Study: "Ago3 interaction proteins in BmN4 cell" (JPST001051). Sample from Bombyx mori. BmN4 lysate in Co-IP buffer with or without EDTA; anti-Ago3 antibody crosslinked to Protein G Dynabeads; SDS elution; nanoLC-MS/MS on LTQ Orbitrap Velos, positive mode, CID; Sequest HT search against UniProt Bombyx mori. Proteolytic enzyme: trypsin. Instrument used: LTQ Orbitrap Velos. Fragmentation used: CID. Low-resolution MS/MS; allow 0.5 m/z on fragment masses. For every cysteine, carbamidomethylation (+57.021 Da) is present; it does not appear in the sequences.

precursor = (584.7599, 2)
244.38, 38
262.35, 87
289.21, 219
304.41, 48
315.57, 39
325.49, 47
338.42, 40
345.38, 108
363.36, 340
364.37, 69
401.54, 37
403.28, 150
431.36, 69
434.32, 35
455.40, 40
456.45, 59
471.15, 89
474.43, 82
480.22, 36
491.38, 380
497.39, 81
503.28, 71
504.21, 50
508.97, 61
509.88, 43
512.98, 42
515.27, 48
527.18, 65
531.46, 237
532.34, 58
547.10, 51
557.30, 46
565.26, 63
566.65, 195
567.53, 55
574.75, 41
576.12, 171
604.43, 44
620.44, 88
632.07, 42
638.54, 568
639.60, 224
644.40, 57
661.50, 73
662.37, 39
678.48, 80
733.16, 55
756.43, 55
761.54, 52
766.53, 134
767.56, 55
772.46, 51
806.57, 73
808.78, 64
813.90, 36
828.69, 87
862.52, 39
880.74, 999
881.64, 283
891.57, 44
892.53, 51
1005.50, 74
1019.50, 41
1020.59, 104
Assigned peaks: 244.38 [y2-H2O], 262.35 [y2], 289.21 [b2], 345.38 [y3-H2O], 363.36 [y3], 364.37 [y3+i], 403.28 [b3], 474.43 [y4-NH3], 491.38 [y4], 531.46 [b4], 532.34 [b4+i], 576.12 [p-H2O²⁺], 620.44 [y5-H2O], 638.54 [y5], 639.60 [y5+i], 661.50 [b5-NH3], 662.37 [b5-NH3+i], 678.48 [b5], 766.53 [y6], 767.56 [y6+i], 806.57 [b6], 862.52 [y7-H2O], 880.74 [y7], 881.64 [y7+i], 1005.50 [b8-NH3]
First choice: CQNQFQTDK (almost certain, 99%)
Mods: only the fixed ones
Molecular formula: C47H73N15O18S
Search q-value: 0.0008
Neutral mass: 1167.505 Da
Residues whose order the peaks leave open: C1-Q2, D8-K9